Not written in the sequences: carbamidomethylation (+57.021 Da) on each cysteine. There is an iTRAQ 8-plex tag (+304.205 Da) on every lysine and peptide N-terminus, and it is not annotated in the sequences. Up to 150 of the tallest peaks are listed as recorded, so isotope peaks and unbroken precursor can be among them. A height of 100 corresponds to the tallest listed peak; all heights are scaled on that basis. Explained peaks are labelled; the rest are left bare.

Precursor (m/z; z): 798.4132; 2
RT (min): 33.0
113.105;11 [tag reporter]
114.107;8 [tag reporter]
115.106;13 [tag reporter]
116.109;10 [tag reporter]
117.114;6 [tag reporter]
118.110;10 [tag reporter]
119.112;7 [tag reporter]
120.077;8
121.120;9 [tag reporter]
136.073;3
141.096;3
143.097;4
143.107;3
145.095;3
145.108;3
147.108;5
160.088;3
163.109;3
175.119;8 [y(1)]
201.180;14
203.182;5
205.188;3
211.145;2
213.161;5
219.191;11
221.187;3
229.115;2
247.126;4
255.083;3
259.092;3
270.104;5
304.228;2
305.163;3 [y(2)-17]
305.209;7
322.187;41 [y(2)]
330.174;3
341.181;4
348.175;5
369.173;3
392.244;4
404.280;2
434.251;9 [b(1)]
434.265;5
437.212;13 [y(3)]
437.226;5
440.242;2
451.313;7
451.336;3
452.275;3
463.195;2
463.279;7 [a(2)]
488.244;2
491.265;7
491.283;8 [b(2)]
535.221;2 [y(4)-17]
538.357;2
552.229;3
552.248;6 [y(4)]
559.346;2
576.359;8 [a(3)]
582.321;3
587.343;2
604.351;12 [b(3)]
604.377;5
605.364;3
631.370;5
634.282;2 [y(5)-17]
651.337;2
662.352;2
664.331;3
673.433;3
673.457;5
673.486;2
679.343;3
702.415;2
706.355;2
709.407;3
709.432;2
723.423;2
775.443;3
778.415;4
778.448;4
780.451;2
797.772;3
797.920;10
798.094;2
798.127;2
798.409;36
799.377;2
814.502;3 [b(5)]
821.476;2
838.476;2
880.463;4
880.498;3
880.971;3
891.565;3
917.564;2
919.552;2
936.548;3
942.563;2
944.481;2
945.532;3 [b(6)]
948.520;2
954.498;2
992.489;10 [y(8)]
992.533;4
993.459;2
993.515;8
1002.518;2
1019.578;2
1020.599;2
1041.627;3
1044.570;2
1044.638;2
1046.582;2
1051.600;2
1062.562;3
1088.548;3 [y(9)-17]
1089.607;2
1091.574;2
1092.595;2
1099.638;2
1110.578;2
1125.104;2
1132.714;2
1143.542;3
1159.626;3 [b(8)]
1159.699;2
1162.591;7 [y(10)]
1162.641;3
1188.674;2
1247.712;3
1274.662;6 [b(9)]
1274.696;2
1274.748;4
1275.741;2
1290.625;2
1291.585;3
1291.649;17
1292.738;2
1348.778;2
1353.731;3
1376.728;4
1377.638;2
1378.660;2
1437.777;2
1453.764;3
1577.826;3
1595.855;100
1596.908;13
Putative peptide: EGLPLMVN(deam)DFR
Certainty: secure, 99%
Modified residues: deamidation on N8; Formula: C64[13C]7H114N17[15N]O21S; Calculated monoisotopic mass: 1594.8332 Da; Explained intensity: 30%; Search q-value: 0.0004; Protein match: UDP-glucuronate decarboxylase (Ahy_B02g059179, A0A445AG99); Precursor neutral mass: 1594.812 Da; Residues the ladder does not order: P4-L5

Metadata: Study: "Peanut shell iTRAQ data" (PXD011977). The sample under study is from Arachis hypogaea. Digestion protease: trypsin. Mass spectrometer: TripleTOF 5600.